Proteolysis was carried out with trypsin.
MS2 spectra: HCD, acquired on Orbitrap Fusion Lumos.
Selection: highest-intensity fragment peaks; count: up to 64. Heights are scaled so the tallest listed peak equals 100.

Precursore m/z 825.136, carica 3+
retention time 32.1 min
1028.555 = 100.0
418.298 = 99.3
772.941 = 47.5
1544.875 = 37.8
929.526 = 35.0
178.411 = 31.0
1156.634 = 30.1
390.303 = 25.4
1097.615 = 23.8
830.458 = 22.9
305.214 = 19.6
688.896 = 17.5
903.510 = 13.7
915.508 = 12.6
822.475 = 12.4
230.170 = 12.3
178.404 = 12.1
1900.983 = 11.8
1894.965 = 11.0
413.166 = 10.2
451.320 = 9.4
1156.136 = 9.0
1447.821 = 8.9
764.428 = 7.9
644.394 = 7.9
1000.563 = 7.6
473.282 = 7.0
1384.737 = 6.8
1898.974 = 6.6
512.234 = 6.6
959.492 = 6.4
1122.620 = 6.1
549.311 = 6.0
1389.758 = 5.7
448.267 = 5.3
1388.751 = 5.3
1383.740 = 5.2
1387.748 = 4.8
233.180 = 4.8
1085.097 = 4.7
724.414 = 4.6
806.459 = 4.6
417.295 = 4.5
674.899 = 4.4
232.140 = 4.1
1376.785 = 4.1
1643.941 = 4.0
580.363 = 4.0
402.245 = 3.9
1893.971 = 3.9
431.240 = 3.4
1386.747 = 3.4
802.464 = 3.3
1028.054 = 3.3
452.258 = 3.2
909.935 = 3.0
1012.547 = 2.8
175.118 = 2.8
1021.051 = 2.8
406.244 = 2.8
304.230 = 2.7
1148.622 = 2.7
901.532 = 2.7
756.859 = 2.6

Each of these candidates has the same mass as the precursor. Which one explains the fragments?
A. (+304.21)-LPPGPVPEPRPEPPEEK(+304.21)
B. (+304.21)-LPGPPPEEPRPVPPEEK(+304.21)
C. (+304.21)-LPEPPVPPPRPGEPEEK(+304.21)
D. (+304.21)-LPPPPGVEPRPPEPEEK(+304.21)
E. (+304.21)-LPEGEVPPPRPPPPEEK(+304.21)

Choice E ((+304.21)-LPEGEVPPPRPPPPEEK(+304.21)).

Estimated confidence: very high, 99%
Matched peaks:
451.320 y1 +K(+304.21)
580.363 y2 +E
806.459 y4 +PE
903.510 y5 +P
452.258 y5(2+)
1000.563 y6 +P
1097.615 y7 +P
549.311 y7(2+)
1447.821 y10 +PPR
724.414 y10(2+)
1544.875 y11 +P
772.941 y11(2+)
1643.941 y12 +V
822.475 y12(2+)
915.508 y14(2+) +GE
1028.555 y16(2+) +PE
418.298 b1 +(+304.21)-L
644.394 b3 +PE
830.458 b5 +GE
929.526 b6 +V
1376.785 b10
688.896 b10(2+)
764.428 y11-NH3(2+)
390.303 a1
802.464 a5
901.532 a6
413.166 internal PEGE
448.267 internal PPPR
512.234 internal PEGEV
305.214 tag ion